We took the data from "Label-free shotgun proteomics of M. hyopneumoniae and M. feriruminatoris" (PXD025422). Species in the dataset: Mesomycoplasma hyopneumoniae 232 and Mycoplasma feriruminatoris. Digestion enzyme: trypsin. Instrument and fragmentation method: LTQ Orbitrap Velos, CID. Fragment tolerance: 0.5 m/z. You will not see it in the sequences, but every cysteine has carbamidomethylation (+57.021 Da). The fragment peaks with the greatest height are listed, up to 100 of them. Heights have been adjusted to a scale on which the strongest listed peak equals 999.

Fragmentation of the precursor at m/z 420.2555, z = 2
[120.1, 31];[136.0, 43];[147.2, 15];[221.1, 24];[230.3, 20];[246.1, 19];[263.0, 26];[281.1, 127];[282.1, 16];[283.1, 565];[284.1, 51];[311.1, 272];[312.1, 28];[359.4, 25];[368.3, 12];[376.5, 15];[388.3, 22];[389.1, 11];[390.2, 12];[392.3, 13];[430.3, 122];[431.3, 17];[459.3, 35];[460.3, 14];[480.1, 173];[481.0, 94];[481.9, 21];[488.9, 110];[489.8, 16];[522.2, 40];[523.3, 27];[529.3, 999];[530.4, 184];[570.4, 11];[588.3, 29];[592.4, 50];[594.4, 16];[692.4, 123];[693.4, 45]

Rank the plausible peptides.
* FYVAIVK: 99%

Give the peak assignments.
529.3,y5+
283.1,a2+
311.1,b2+
530.4,y5+ iso1
692.4,y6+
430.3,y4+
693.4,b6+
136.0,Imm-Y
359.4,y3+
246.1,y2+
431.3,y4+ iso1
594.4,b5+
147.2,y1+

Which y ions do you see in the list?
y1, y2, y3, y4, y5 and y6.

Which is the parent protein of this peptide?
DNA-directed RNA polymerase subunit beta (rpoB, Q5ZZS1, Mesomycoplasma hyopneumoniae), residues 367 to 373.